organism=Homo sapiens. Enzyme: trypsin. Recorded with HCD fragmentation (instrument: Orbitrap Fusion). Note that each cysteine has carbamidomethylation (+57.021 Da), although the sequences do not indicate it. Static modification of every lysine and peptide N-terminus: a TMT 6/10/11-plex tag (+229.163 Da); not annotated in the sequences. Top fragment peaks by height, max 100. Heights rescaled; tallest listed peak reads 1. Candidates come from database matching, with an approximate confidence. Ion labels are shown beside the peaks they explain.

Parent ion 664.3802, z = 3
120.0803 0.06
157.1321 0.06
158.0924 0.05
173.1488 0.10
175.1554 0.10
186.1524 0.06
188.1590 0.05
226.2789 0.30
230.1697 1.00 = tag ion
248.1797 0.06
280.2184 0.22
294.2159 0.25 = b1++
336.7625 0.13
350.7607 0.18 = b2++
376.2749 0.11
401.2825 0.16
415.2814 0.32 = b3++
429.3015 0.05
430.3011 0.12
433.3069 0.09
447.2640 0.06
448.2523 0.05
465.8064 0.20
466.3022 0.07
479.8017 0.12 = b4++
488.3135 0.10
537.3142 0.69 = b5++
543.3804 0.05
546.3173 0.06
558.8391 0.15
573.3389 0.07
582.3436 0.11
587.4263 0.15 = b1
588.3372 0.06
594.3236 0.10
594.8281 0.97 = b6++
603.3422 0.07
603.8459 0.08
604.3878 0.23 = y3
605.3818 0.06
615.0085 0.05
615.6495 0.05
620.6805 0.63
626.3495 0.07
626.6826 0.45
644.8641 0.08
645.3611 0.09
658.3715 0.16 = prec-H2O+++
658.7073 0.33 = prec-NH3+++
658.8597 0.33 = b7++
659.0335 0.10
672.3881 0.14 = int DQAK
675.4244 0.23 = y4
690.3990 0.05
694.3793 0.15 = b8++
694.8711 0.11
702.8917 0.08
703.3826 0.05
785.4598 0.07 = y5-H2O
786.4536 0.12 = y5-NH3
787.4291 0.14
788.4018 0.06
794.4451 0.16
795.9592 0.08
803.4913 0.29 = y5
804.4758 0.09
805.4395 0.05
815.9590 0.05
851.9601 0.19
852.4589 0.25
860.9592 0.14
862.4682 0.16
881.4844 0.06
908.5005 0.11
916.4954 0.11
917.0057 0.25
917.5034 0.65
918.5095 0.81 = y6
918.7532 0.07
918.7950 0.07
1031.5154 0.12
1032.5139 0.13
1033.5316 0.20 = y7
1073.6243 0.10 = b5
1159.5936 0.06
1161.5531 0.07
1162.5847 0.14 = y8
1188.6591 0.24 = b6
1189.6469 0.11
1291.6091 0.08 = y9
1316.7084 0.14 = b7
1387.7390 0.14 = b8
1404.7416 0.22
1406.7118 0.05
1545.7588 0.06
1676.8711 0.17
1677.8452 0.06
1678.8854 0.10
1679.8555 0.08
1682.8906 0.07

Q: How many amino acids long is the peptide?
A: 11 residues in total.

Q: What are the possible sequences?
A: KLEEDDQAKDI [99%]

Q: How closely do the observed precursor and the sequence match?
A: With a calculated m/z of 664.3803, the error comes to -0.2 ppm.

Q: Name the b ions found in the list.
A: b1, b2, b3, b4, b5, b6, b7 and b8.